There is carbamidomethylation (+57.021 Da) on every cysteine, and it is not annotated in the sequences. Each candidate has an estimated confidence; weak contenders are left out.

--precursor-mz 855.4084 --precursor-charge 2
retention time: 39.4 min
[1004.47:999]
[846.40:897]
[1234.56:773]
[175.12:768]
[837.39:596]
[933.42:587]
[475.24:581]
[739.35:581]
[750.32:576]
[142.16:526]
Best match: QFSLTEAGHTYYHR (fairly high)
Molecular formula: C77H108N22O23
Theoretical neutral mass: 1708.7958 Da
Protein match: Transcriptional regulator, LysR family (BruAb2_0097, Q579Y6)
Species: Brucella abortus
Order not shown by the fragments: Q1-L4, T5-E6, G8-H9, T10-Y11, Y12-H13
Fragment annotation:
[1004.47:999] (y8)
[846.40:897] (precursor-H2O++)
[1234.56:773] (y10)
[175.12:768] (y1)
[837.39:596] (unknown)
[933.42:587] (y7)
[475.24:581] (y3)
[739.35:581] (y5)
[750.32:576] (unknown)
[142.16:526] (unknown)

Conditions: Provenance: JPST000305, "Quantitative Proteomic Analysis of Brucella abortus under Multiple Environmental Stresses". The analysed material came from Brucella abortus. Sample details: strain: 104-M; material: cells. Protease: trypsin. Acquired on Q Exactive.